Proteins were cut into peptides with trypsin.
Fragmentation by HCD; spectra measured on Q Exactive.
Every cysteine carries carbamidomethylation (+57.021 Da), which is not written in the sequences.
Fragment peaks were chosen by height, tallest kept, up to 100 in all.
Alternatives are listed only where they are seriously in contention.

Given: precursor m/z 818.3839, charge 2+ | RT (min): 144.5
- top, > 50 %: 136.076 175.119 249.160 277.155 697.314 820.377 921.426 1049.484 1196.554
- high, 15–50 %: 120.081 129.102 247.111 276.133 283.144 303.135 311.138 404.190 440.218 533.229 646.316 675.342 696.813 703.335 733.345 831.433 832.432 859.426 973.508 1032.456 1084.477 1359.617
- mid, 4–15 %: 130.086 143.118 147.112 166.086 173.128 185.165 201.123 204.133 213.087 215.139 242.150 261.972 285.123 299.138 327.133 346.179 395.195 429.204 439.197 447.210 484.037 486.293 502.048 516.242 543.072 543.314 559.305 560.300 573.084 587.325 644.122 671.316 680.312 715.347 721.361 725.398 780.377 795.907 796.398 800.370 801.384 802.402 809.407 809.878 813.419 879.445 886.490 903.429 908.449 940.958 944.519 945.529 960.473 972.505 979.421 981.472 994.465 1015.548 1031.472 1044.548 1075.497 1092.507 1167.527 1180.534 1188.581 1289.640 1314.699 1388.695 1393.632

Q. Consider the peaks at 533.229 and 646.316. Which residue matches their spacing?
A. A difference of 113.087 is observed; it matches leucine or isoleucine (L/I), residue mass 113.084.

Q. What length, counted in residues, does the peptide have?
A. 13 residues long.

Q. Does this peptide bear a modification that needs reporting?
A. Negative.

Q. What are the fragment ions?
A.
b2 277.155
y8 921.426
immonium Y 136.076
a2 249.160
y10 1196.554
y9 1049.484
y7 820.377
y1 175.119
y11 1359.617
b3 440.218
y6 733.345
immonium F 120.081
YF-CO internal 283.144
FQ internal 276.133
y4 533.229
y3 404.190
y5 646.316
y9-NH3 1032.456
YF internal 311.138
SI internal 201.123
y9-H2O^2 516.242
y9-H2O 1031.472
YFQ internal 439.197
YY internal 327.133
YY-CO internal 299.138
SI-CO internal 173.128
y11^2 680.312
precursor-NH3^2 809.878
b7 903.429
b5 715.347

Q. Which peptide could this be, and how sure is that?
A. LYYFQTSSIENDR 0.99

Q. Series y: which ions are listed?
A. y1, y3, y4, y5, y6, y7, y8, y9, y10 and y11.

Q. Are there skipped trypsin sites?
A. Zero missed sites.

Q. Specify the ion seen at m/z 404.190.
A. mz=404.190; ion=y3; description=the last 3 residues (NDR), charge 1+